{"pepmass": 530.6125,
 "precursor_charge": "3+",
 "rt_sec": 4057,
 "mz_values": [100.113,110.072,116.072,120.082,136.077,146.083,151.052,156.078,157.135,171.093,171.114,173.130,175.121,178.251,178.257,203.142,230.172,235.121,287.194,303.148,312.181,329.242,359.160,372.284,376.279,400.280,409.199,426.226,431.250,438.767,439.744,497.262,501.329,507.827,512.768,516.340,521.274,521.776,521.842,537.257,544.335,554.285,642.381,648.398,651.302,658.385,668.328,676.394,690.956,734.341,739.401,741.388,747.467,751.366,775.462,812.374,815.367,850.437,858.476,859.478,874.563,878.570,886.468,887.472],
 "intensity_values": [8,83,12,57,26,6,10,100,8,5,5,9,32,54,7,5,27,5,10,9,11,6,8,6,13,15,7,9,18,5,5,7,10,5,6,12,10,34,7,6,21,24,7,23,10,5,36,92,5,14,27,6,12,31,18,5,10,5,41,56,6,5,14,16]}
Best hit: (tmt)-GIEFVM(ox)NGANHR
Est. probability: 99%
PTMs: a TMT 6/10/11-plex tag on the N-terminus and oxidation on M6
Molecular formula: C65[13C]4H109N20[15N]O20S
Monoisotopic mass: 1588.7983 Da
Intensity explained: 47%
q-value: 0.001
From protein: Chloramphenicol O-acetyltransferase (Dhaf_2233, B8FSQ5)
Observed mass: 1588.816 Da
Residues whose order the peaks leave open: E3-F4
Annotation: {"676.39": "b4", "110.07": "immonium H", "120.08": "immonium F", "668.33": "y6", "175.12": "y1", "751.37": "y7-CH4SO", "230.17": "tag ion", "554.29": "y5", "648.40": "a4", "775.46": "b5", "400.28": "b2", "747.47": "a5", "312.18": "y2", "815.37": "y7", "501.33": "a3", "651.30": "y6-NH3", "287.19": "b1", "426.23": "y3", "409.20": "y3-NH3", "497.26": "y4", "372.28": "a2", "537.26": "y5-NH3", "658.39": "b4-H2O", "850.44": "y8-CH4SO"}

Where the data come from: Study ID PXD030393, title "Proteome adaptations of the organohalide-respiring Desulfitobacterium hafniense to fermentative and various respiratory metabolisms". The sample analysed here came from Desulfitobacterium hafniense DCB-2. Sample details: strain: DCB-2; material: cells; extract: OFF-Gel peptide fraction; fraction: 10. enzyme=trypsin. The spectra come from Orbitrap Fusion Lumos, and fragmentation was by HCD.